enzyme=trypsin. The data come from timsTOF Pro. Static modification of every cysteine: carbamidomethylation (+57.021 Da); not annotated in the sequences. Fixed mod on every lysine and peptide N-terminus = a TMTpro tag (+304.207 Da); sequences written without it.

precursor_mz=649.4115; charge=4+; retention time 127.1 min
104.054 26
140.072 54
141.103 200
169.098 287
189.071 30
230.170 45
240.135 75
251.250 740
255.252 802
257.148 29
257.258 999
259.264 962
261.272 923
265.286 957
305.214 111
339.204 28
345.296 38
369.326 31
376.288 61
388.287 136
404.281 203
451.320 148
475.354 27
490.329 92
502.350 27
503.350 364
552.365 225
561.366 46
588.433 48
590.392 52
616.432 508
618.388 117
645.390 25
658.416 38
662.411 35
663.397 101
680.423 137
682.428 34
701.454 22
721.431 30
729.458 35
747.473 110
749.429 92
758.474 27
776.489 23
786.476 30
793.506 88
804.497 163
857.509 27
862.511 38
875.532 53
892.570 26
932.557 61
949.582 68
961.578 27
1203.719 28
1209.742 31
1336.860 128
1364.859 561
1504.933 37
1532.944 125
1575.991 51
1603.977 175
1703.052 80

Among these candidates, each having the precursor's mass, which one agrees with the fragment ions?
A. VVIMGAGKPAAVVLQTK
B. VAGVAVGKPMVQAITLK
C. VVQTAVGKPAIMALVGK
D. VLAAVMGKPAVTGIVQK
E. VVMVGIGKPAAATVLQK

VVIMGAGKPAAVVLQTK, listed as A. b and y ions matched to peaks: 16 for A, 2 for B, 3 for C, 3 for D and 5 for E.

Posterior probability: 99%
Assignments:
* 451.320 = y(1)
* 552.365 = y(2)
* 680.423 = y(3)
* 793.506 = y(4)
* 892.570 = y(5)
* 404.281 = b(1)
* 503.350 = b(2)
* 616.432 = b(3)
* 747.473 = b(4)
* 804.497 = b(5)
* 875.532 = b(6)
* 932.557 = b(7)
* 1364.859 = b(8)
* 1532.944 = b(10)
* 1603.977 = b(11)
* 1703.052 = b(12)
* 662.411 = y(3)-H2O
* 663.397 = y(3)-NH3
* 776.489 = y(4)-NH3
* 729.458 = b(4)-H2O
* 786.476 = b(5)-H2O
* 949.582 = b(14)-NH3++
* 376.288 = a(1)
* 475.354 = a(2)
* 588.433 = a(3)
* 1336.860 = a(8)
* 1575.991 = a(11)
* 240.135 = internal PAA
* 339.204 = internal PAAV
* 561.366 = internal AGK
* 618.388 = internal GAGK
* 658.416 = internal AGKP
* 104.054 = immonium M
* 305.214 = intact tag